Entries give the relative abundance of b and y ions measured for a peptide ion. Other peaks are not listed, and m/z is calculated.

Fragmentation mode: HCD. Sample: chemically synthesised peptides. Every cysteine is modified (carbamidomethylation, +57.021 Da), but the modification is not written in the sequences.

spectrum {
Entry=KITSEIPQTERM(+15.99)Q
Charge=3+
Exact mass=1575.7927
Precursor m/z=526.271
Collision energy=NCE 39
#m/z Abund Annotation
680.303 1000 y(5)
559.309 841 b(5)
672.393 744 b(6)
453.211 463 y(7)^2
808.362 378 y(6)
905.415 317 y(7)
579.255 305 y(4)
450.213 159 y(3)
147.076 134 y(1)
343.234 134 b(3)
242.186 122 b(2)
430.266 73 b(4)
294.112 61 y(2)
769.445 37 b(7)
340.655 24 y(5)^2
404.685 24 y(6)^2
}

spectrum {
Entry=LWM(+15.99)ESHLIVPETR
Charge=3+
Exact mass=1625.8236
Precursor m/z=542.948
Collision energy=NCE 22
#m/z Abund Annotation
664.337 1000 y(11)^2
757.377 430 y(12)^2
502.262 390 y(4)
300.171 180 b(2)
457.215 180 b(7)^2
601.330 170 y(5)
513.758 160 b(8)^2
563.292 120 b(9)^2
251.635 100 y(4)^2
276.167 80 y(2)
590.820 70 y(10)^2
400.673 50 b(6)^2
913.424 40 b(7)
301.169 30 y(5)^2
1026.508 30 b(8)
}

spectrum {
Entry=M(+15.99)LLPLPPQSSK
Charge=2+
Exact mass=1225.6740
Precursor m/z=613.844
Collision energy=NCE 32
#m/z Abund Annotation
643.341 1000 y(6)
853.478 780 y(8)
374.211 610 b(3)
261.127 520 b(2)
966.562 130 y(9)
546.288 60 y(5)
756.425 50 y(7)
322.174 30 y(6)^2
427.243 30 y(8)^2
483.785 20 y(9)^2
321.177 10 y(3)
471.264 10 b(4)
}

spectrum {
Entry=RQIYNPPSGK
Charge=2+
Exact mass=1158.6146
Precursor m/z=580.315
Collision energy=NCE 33
#m/z Abund Annotation
675.357 1000 b(5)
485.272 450 y(5)
388.219 150 y(4)
561.314 140 b(4)
147.113 130 y(1)
204.134 100 y(2)
398.251 90 b(3)
1013.516 80 b(9)
956.495 60 b(8)
338.182 50 b(5)^2
772.410 40 b(6)
599.315 30 y(6)
285.167 20 b(2)
291.166 20 y(3)
386.709 20 b(6)^2
875.462 20 y(8)
762.378 10 y(7)
}

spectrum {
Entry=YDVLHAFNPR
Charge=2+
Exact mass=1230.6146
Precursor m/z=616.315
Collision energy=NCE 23
#m/z Abund Annotation
477.269 1000 y(8)^2
604.320 910 y(5)
741.379 890 y(6)
378.166 730 b(3)
371.193 720 y(6)^2
427.735 460 y(7)^2
628.309 460 b(5)
533.283 380 y(4)
279.098 250 b(2)
699.346 250 b(6)
534.783 210 y(9)^2
854.463 200 y(7)
272.172 190 y(2)
386.215 170 y(3)
491.250 170 b(4)
960.457 90 b(8)
846.414 70 b(7)
350.177 50 b(6)^2
953.532 40 y(8)
175.119 30 y(1)
}

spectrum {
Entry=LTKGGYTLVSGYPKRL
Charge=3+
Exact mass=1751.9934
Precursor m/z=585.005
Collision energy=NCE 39
#m/z Abund Annotation
820.468 1000 y(7)
513.351 710 y(4)
733.436 370 y(6)
919.536 370 y(8)
620.340 310 b(6)
721.388 190 b(7)
257.179 170 y(4)^2
215.139 140 b(2)
410.737 130 y(7)^2
676.414 110 y(5)
132.102 90 y(1)
834.472 90 b(8)
416.298 80 y(3)
1032.620 80 y(9)
288.203 70 y(2)
1133.668 50 y(10)
338.711 40 y(5)^2
367.221 40 y(6)^2
460.272 40 y(8)^2
1410.774 40 y(13)
457.277 30 b(5)
567.338 30 y(10)^2
769.938 30 y(14)^2
361.198 20 b(7)^2
705.891 20 y(13)^2
343.234 10 b(3)
516.814 10 y(9)^2
1020.572 10 b(10)
1353.753 10 y(12)
}

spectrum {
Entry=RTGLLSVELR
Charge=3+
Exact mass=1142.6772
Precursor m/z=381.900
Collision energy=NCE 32
#m/z Abund Annotation
428.262 1000 b(4)
603.346 630 y(5)
417.246 500 y(3)
288.203 440 y(2)
541.346 260 b(5)
315.178 240 b(3)
516.314 230 y(4)
175.119 210 y(1)
628.378 110 b(6)
158.092 90 b(3)^2
271.176 70 b(5)^2
716.430 30 y(6)
314.692 20 b(6)^2
258.661 10 y(4)^2
}

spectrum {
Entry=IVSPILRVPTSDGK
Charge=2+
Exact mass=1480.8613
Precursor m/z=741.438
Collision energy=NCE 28
#m/z Abund Annotation
635.362 1000 y(12)^2
591.846 540 y(11)^2
1269.716 290 y(12)
204.134 270 y(2)
213.160 230 b(2)
1182.684 230 y(11)
1278.742 200 b(12)
604.294 160 y(6)
684.896 160 y(13)^2
878.582 100 b(8)
300.192 80 b(3)
859.463 70 y(8)
972.547 50 y(9)
147.113 40 y(1)
319.161 40 y(3)
406.193 40 y(4)
703.362 40 y(7)
779.514 40 b(7)
1076.683 40 b(10)
1085.631 30 y(10)
1335.763 30 b(13)
1368.785 30 y(13)
510.329 20 b(5)
623.413 10 b(6)
1163.715 10 b(11)
}

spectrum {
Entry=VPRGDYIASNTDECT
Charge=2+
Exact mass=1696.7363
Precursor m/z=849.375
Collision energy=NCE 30
#m/z Abund Annotation
280.096 1000 y(2)
872.462 710 b(8)
801.425 670 b(7)
1418.655 460 b(13)
1289.612 400 b(12)
1073.537 260 b(10)
525.278 250 b(5)
688.341 250 b(6)
959.495 250 b(9)
645.310 190 b(12)^2
1174.585 140 b(11)
709.831 130 b(13)^2
409.139 100 y(3)
587.796 100 b(11)^2
353.230 60 b(3)
625.213 60 y(5)
826.288 50 y(7)
897.325 50 y(8)
120.066 40 y(1)
524.166 40 y(4)
799.841 40 y(14)^2
537.272 30 b(10)^2
739.256 30 y(6)
789.846 30 b(14)^2
436.735 20 b(8)^2
480.251 20 b(9)^2
1010.410 20 y(9)
197.128 10 b(2)
410.251 10 b(4)
1501.622 10 y(13)
}

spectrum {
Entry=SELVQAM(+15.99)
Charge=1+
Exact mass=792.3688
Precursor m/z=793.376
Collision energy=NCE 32
#m/z Abund Annotation
330.166 1000 b(3)
217.082 540 b(2)
237.090 290 y(2)
365.149 280 y(3)
166.053 240 y(1)
429.234 200 b(4)
}

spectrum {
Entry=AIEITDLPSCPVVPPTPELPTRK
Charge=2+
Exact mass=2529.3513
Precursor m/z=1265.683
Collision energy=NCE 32
#m/z Abund Annotation
1135.647 1000 y(10)
643.330 230 b(6)
1774.952 210 y(16)
314.171 160 b(3)
1430.837 160 y(13)
756.414 120 b(7)
427.255 80 b(4)
840.494 80 y(7)
1234.715 80 y(11)
185.128 60 b(2)
887.980 60 y(16)^2
501.314 50 y(4)
614.398 40 y(5)
944.522 40 y(17)^2
1038.594 40 y(9)
528.303 30 b(5)
1100.529 30 b(10)
1296.650 20 b(12)
1395.719 20 b(13)
1677.899 20 y(15)
1002.035 10 y(18)^2
}

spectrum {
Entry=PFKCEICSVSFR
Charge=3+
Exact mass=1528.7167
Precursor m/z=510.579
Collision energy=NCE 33
#m/z Abund Annotation
595.320 1000 y(5)
755.350 900 y(6)
409.219 660 y(3)
508.288 430 y(4)
175.119 300 y(1)
643.305 200 y(10)^2
662.297 190 b(5)
1157.508 170 y(9)
716.839 140 y(11)^2
245.128 100 b(2)
378.179 100 y(6)^2
388.194 100 b(6)^2
868.435 100 y(7)
331.652 90 b(5)^2
322.187 80 y(2)
373.223 80 b(3)
775.381 80 b(6)
997.477 80 y(8)
533.254 60 b(4)
267.131 20 b(4)^2
468.209 20 b(7)^2
499.242 20 y(8)^2
1022.443 20 b(8)
561.260 10 b(9)^2
}

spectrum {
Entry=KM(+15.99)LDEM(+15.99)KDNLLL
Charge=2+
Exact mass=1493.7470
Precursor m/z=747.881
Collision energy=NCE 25
#m/z Abund Annotation
682.333 1000 b(11)^2
625.791 448 b(10)^2
504.249 103 b(4)
245.186 69 y(2)
276.138 69 b(2)
389.222 69 b(3)
569.249 69 b(9)^2
633.291 69 b(5)
780.327 69 b(6)
991.513 69 y(8)
1219.624 69 y(10)
1023.449 34 b(8)
1106.540 34 y(9)
1366.659 34 y(11)
}